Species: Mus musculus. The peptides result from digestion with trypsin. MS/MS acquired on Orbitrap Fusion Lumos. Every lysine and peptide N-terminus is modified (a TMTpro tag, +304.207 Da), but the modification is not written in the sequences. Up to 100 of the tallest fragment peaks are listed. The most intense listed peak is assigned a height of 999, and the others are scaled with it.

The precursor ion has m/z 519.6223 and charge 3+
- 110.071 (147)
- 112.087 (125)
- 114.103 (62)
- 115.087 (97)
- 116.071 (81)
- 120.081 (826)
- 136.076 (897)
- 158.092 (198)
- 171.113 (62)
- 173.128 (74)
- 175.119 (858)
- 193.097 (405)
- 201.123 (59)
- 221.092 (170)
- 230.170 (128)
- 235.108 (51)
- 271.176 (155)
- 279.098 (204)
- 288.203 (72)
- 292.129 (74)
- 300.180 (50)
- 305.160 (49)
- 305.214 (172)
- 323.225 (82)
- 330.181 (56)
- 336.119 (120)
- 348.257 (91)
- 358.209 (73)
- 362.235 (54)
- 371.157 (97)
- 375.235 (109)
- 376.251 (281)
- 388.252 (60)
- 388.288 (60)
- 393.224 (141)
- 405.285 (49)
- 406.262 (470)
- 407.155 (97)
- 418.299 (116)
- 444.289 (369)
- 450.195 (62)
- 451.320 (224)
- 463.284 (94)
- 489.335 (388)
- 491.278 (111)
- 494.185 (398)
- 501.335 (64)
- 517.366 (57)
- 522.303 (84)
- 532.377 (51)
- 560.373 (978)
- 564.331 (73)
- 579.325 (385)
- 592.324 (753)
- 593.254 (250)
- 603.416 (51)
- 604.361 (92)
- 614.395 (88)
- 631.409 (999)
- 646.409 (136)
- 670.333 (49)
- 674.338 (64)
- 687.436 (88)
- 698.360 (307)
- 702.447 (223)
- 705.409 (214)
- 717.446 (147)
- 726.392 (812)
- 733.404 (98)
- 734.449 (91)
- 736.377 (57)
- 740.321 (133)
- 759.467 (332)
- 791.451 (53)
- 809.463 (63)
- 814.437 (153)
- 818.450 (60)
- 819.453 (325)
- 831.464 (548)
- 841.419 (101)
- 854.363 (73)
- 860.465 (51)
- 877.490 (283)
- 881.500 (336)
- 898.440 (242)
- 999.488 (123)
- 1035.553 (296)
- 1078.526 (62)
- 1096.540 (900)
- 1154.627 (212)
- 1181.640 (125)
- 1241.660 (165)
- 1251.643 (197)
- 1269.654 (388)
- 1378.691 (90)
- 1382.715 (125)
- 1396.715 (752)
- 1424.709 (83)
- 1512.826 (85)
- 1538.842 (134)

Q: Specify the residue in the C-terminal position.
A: R, arginine.

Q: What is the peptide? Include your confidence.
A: RPTGDFGFSLR
Conf.: confident, 99%
Competing matches: nothing close

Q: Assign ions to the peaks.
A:
- 112.087: imm R-NH3
- 120.081: imm F
- 158.092: y1-NH3
- 175.119: y1
- 271.176: y2-NH3
- 288.203: y2
- 292.129: internal GFS
- 305.214: cleaved tag
- 358.209: y3-NH3
- 371.157: internal PTGD
- 375.235: y3
- 522.303: y4
- 579.325: y5
- 726.392: y6
- 814.437: b5-NH3
- 831.464: b5
- 841.419: y7
- 898.440: y8
- 999.488: y9
- 1035.553: b7
- 1078.526: y10-H2O
- 1096.540: y10
- 1241.660: a9
- 1251.643: b9-H2O
- 1269.654: b9

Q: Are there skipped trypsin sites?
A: It has none.